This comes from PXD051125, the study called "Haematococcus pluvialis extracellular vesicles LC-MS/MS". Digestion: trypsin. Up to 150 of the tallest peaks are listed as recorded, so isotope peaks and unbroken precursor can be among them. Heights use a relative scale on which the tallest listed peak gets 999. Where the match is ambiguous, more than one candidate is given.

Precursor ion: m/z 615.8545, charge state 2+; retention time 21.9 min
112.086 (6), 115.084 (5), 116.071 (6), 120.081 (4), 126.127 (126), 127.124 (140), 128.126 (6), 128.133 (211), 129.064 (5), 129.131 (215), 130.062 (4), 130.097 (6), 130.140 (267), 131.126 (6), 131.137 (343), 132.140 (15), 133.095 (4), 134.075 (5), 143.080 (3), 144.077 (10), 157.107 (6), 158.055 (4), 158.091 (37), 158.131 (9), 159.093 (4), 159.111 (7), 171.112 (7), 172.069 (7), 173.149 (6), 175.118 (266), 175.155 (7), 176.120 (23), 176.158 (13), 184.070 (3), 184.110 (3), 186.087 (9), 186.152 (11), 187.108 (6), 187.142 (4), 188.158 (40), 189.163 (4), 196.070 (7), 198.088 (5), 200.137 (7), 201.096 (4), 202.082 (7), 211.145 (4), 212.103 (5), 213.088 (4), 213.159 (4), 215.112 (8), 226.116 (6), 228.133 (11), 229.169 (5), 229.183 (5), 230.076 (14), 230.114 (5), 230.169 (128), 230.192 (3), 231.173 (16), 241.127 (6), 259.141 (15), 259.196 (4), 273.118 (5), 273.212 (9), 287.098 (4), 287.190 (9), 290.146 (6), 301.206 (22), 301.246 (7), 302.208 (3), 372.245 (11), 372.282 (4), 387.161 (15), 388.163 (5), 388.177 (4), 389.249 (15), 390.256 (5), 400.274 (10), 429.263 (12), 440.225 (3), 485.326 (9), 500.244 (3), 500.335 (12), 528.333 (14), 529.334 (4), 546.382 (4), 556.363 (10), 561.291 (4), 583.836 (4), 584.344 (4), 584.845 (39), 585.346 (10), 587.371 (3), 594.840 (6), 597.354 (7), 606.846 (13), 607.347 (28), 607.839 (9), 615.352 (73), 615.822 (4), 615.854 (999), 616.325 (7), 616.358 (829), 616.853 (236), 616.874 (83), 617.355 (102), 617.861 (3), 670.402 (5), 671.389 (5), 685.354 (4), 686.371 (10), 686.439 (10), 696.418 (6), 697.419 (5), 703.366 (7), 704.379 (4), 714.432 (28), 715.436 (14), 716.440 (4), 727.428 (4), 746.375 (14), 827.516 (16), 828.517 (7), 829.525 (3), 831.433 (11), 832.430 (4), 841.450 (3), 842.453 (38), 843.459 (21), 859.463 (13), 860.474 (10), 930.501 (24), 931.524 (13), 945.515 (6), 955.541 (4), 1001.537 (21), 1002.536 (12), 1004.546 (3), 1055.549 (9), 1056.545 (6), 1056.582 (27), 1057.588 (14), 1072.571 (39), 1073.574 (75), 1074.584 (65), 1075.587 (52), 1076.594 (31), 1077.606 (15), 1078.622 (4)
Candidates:
* [+229.1629]-AAGVSVINDR, probability 0.99
Calculated mass: 1229.6931 Da
Bond coverage: 8 of 9
Source protein: Semialdhyde_dh domain-containing protein (HaLaN_00252, A0A699YRL5)
Residues: 264-273
Identified fragments:
175.12  y(1)
290.15  y(2)
703.37  y(6)
859.46  y(8)
930.50  y(9)
301.21  b(1)
372.25  b(2)
429.26  b(3)
528.33  b(4)
714.43  b(6)
827.52  b(7)
1056.58  b(9)
157.11  y(1)-H2O
158.09  y(1)-NH3
273.12  y(2)-NH3
387.16  y(3)-NH3
500.24  y(4)-NH3
685.35  y(6)-H2O
841.45  y(8)-H2O
597.35  b(5)-H2O
696.42  b(6)-H2O
273.21  a(1)
500.34  a(4)
686.44  a(6)
606.85  p-H2O(2+)
607.35  p-NH3(2+)
615.85  p(2+)
129.06  int. AG
159.11  int. VS-CO
187.11  int. VS
200.14  int. IN-CO
202.08  int. ND-CO
213.16  int. VI
228.13  int. IN
230.08  int. ND
112.09  Imm-R-NH3
230.17  tag ion
126.13  reporter
127.12  reporter
128.13  reporter
128.13  reporter
129.13  reporter
130.14  reporter
131.14  reporter
132.14  reporter isotope
159.09  y(1)-NH3 isotope
176.12  y(1) isotope
231.17  tag ion isotope
302.21  b(1) isotope
388.16  y(3)-NH3 isotope
529.33  b(4) isotope
616.36  p(2+) isotope
697.42  b(6)-H2O isotope
715.44  b(6) isotope
716.44  b(6) 2nd isotope
828.52  b(7) isotope
829.53  b(7) 2nd isotope
860.47  y(8) isotope
1057.59  b(9) isotope